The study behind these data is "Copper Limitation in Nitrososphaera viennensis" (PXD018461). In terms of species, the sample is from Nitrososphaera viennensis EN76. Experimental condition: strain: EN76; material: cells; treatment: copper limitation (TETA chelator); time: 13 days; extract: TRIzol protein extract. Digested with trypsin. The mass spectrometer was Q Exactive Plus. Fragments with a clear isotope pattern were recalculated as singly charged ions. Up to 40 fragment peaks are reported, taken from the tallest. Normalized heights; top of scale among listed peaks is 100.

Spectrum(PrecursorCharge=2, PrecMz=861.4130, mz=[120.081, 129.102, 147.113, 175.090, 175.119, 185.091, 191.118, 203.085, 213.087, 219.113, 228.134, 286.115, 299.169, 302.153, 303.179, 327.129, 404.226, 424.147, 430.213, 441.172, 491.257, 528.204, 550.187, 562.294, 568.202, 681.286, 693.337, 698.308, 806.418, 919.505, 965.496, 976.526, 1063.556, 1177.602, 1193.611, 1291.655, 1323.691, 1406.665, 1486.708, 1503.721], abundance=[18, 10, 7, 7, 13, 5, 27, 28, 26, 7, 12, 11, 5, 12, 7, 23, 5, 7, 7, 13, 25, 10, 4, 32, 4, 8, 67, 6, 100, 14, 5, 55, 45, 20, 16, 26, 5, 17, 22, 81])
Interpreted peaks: 806.418 [y(8)]; 1503.721 [y(15)]; 693.337 [y(7)]; 976.526 [y(10)]; 1063.556 [y(11)]; 562.294 [y(6)]; 203.085 [MA internal]; 191.118 [a(2)]; 213.087 [PD internal]; 491.257 [y(5)]; 327.129 [PDN internal]; 1486.708 [y(15)-NH3]; 1177.602 [y(12)]; 120.081 [immonium F]; 1406.665 [y(14)]; 919.505 [y(9)]; 441.172 [PDNN internal]; 175.119 [y(1)]; 528.204 [b(5)-NH3]; 219.113 [b(2)]; 303.179 [y(3)]; 175.090 [MA-CO internal]; 185.091 [PD-CO internal]; 404.226 [y(4)]
Top hit: AFPDNNSGIIMASTGAR
Assignment confidence: 99%
Modifications: none; Formula: C72H116N22O25S; Mass error: -5.1 ppm; Protein: Multifunctional fusion protein (rpoA, A0A060HJ87); Protein's organism: Nitrososphaera viennensis; Order taken from the database: A1-F2, D4-N5, G15-A16